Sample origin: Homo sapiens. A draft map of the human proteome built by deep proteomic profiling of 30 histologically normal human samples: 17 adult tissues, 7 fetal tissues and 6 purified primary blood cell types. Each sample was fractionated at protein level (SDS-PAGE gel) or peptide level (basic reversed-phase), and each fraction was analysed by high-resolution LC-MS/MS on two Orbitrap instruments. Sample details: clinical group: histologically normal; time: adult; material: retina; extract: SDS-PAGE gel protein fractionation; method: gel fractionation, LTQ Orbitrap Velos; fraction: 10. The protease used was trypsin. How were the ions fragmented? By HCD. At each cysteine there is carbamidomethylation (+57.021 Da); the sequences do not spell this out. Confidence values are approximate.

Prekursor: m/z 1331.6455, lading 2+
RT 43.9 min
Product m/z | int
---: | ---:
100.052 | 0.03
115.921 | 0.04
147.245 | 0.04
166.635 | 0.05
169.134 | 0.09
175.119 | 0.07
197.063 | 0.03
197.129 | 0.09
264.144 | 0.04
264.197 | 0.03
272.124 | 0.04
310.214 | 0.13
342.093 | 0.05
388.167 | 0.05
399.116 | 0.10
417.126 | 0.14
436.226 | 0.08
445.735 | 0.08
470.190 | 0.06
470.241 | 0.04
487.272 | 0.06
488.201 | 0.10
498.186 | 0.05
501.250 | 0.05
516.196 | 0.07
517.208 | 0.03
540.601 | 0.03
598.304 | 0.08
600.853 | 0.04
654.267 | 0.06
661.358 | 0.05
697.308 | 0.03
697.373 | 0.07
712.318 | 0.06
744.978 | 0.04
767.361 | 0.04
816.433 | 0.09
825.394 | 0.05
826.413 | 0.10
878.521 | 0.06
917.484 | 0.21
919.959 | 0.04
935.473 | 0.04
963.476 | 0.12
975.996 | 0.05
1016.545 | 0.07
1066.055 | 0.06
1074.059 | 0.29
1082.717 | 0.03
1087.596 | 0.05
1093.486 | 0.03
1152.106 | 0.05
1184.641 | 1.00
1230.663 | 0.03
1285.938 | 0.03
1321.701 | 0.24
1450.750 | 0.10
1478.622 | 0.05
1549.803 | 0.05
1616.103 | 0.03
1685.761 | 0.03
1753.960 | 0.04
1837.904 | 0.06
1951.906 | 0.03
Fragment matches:
  175.12 y1 +R
  816.43 y7
  917.48 y8 +T
  1016.55 y9 +V
  1087.60 y10 +A
  1184.64 y11 +P
  1321.70 y12 +H
  661.36 y12²⁺
  1450.75 y13 +E
  1549.80 y14 +V
  1837.90 y16 +CQ
  976.00 y17²⁺ +I
  1074.06 y19²⁺ +PV
  1152.11 y21²⁺ +GV
  417.13 b4
  516.20 b5 +V
  712.32 b7 +PV
  825.39 b8 +I
  342.09 b3-H2O
  399.12 b4-H2O
  498.19 b5-H2O
  488.20 a5
  169.13 internal VP-CO
  197.13 internal VP
  272.12 internal DGV
  310.21 internal PVI
  388.17 internal CQV
  470.24 internal PVIC
  501.25 internal VICQ
  517.21 internal CQVE
  598.30 internal PVICQ
  697.37 internal PVICQV
Assignment: EDDGVPVICQVEHPAVTGNLQTQR, almost certain
Monoisotopic mass: 2661.2817 Da | Error: -2.0 ppm | Intensity explained: 71% | Taxon: Homo sapiens | Order not fixed by the main ion series: E1-D3, P6-V7, C9-Q10, G18-Q23